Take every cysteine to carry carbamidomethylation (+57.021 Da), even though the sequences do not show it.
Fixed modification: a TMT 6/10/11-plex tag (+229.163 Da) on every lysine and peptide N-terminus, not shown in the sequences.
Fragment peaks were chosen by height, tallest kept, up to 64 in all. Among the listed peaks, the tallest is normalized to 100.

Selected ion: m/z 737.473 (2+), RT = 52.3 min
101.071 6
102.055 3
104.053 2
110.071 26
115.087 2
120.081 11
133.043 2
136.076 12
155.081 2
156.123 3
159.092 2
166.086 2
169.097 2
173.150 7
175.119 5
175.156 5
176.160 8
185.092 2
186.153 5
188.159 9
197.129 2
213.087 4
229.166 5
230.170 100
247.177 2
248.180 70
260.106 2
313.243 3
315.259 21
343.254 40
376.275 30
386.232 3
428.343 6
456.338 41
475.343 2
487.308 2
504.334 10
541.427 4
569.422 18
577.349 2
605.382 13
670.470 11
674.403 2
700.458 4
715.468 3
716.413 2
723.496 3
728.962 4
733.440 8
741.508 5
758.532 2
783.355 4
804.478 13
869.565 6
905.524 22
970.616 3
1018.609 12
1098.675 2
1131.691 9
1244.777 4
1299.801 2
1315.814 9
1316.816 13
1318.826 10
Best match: LLITAQTQK [0.99]
Modified residues: only the fixed ones
Elemental formula: C61[13C]8H122N14[15N]2O18
Calculated mass: 1472.9332 Da
Matched intensity: 60%
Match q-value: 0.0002
Organism: Oreochromis niloticus
Peak labels:
101.071 6 imm. Q
102.055 3 ?
104.053 2 ?
110.071 26 ?
115.087 2 ?
120.081 11 ?
133.043 2 ?
136.076 12 ?
155.081 2 ?
156.123 3 ?
159.092 2 ?
166.086 2 ?
169.097 2 ?
173.150 7 ?
175.119 5 ?
175.156 5 ?
176.160 8 ?
185.092 2 ?
186.153 5 ?
188.159 9 ?
197.129 2 ?
213.087 4 ?
229.166 5 ?
230.170 100 intact tag
247.177 2 ?
248.180 70 ?
260.106 2 ?
313.243 3 ?
315.259 21 a1
343.254 40 b1
376.275 30 y1
386.232 3 ?
428.343 6 a2
456.338 41 b2
475.343 2 ?
487.308 2 y2-NH3
504.334 10 y2
541.427 4 a3
569.422 18 b3
577.349 2 ?
605.382 13 y3
670.470 11 b4
674.403 2 ?
700.458 4 ?
715.468 3 ?
716.413 2 y4-NH3
723.496 3 b5-H2O
728.962 4 precursor-NH3^2+
733.440 8 y4
741.508 5 b5
758.532 2 ?
783.355 4 ?
804.478 13 y5
869.565 6 b6
905.524 22 y6
970.616 3 b7
1018.609 12 y7
1098.675 2 b8
1131.691 9 y8
1244.777 4 ?
1299.801 2 ?
1315.814 9 ?
1316.816 13 ?
1318.826 10 ?

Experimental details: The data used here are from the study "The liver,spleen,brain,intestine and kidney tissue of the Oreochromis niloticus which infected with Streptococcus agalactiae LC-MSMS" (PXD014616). This sample is of Oreochromis niloticus niloticus origin. Sample details: fraction: 10. The proteins had been digested by trypsin. Spectra from Q Exactive, fragmentation method HCD.